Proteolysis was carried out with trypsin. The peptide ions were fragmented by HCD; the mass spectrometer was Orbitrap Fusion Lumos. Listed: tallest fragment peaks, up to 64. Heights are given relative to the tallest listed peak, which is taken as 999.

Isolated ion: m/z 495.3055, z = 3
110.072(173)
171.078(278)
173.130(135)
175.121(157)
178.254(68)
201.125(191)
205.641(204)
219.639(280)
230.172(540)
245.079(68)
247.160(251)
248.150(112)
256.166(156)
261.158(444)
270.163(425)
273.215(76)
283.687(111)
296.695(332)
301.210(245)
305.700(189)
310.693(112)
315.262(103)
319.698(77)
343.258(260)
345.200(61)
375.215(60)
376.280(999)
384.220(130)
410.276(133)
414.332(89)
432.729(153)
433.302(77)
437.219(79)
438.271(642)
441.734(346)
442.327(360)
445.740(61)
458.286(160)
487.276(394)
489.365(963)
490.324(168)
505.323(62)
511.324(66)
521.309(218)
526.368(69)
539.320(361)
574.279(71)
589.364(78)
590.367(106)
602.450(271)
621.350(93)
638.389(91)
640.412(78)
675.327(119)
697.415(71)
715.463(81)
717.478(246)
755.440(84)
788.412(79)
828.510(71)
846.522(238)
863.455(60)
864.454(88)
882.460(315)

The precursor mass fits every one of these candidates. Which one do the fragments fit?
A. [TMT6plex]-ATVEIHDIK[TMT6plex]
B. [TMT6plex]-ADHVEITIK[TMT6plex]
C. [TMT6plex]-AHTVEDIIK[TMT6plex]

C ([TMT6plex]-AHTVEDIIK[TMT6plex]).

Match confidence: very high, 99%
Fragment annotation:
110.072: Imm-H
173.130: int TV-CO
201.125: int TV
219.639: b2++
230.172: cleaved tag
245.079: int ED
261.158: b3-H2O++
270.163: b3++
273.215: a1
301.210: b1
310.693: b4-H2O++
319.698: b4++
375.215: b5-H2O++
376.280: y1
384.220: b5++
410.276: a2
432.729: b6-H2O++
438.271: b2
441.734: b6++
489.365: y2
511.324: a3
521.309: b3-H2O
539.320: b3
602.450: y3
638.389: b4
717.478: y4
828.510: y5-H2O
846.522: y5
864.454: b6-H2O
882.460: b6